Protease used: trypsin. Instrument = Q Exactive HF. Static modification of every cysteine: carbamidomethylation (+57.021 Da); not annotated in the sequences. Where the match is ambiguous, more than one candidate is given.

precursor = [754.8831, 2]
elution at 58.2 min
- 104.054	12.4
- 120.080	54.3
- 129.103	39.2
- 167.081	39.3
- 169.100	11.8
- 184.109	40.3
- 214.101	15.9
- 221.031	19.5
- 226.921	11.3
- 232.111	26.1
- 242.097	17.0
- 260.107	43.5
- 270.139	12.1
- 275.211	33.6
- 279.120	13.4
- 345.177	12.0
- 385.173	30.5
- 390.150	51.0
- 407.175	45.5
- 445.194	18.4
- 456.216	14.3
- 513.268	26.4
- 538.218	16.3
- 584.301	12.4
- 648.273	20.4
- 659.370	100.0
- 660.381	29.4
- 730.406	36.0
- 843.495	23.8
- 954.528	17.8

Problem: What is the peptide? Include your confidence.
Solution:
#1 QMFMQLAPATDKK, probability 99%

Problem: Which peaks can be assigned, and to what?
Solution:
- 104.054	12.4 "imm. M"
- 120.080	54.3 "imm. F"
- 129.103	39.2 "y1-H2O"
- 167.081	39.3 "none"
- 169.100	11.8 "none"
- 184.109	40.3 "none"
- 214.101	15.9 "none"
- 221.031	19.5 "none"
- 226.921	11.3 "none"
- 232.111	26.1 "a2"
- 242.097	17.0 "b2-H2O"
- 260.107	43.5 "b2"
- 270.139	12.1 "none"
- 275.211	33.6 "y2"
- 279.120	13.4 "none"
- 345.177	12.0 "int(TDK)"
- 385.173	30.5 "int(PATD)"
- 390.150	51.0 "b3-NH3"
- 407.175	45.5 "b3"
- 445.194	18.4 "none"
- 456.216	14.3 "none"
- 513.268	26.4 "int(PATDK)"
- 538.218	16.3 "b4"
- 584.301	12.4 "none"
- 648.273	20.4 "b5-H2O"
- 659.370	100.0 "y6"
- 660.381	29.4 "none"
- 730.406	36.0 "y7"
- 843.495	23.8 "y8"
- 954.528	17.8 "y9-NH3"

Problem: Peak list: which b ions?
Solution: b2, b3 and b4.

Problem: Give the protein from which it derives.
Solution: Translation initiation factor IF-3 (infC, P65144), residues 173 to 185.

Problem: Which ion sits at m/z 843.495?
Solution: You are looking at y8 at m/z 843.495, which corresponds to the last 8 residues (LAPATDKK), charge 1+.

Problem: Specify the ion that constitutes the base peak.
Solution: The peak at m/z 659.370 comes from y6, that is, the last 6 residues (PATDKK), charge 1+.